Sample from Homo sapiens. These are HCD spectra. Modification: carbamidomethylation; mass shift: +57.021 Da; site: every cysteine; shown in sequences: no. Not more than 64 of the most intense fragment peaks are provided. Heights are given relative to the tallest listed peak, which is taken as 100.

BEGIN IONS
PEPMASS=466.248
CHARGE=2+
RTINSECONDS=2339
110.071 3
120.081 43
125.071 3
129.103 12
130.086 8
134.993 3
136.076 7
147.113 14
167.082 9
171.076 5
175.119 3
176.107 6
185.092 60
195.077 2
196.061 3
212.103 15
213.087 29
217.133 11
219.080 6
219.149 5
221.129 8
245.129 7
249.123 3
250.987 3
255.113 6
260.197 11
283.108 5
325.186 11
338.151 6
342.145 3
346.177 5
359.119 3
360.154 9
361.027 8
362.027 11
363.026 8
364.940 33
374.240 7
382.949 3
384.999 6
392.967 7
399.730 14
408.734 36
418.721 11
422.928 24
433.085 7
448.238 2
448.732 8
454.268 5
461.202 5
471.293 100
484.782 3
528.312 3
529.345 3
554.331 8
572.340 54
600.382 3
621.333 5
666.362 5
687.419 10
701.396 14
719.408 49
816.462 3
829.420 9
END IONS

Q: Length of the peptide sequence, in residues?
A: It has 8 residues.

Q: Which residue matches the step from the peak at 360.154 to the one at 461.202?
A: A difference of 101.048 is observed; it matches threonine (T), residue mass 101.048.

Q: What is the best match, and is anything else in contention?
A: {"DPFTPNLK": "high, 99%"}

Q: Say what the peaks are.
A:
mz,ion
120.081,imm F
129.103,y1-H2O
130.086,y1-NH3
147.113,y1
185.092,a2
195.077,b2-H2O
212.103,PN internal
213.087,b2
217.133,PF-CO internal
221.129,FT-CO internal
245.129,PF internal
249.123,FT internal
260.197,y2
325.186,PNL internal
342.145,b3-H2O
346.177,PFT internal
360.154,b3
374.240,y3
399.730,y7-H2O^2
408.734,y7^2
454.268,y4-NH3
461.202,b4
471.293,y4
554.331,y5-H2O
572.340,y5
701.396,y6-H2O
719.408,y6
816.462,y7

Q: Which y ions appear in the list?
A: y1, y2, y3, y4, y5, y6 and y7.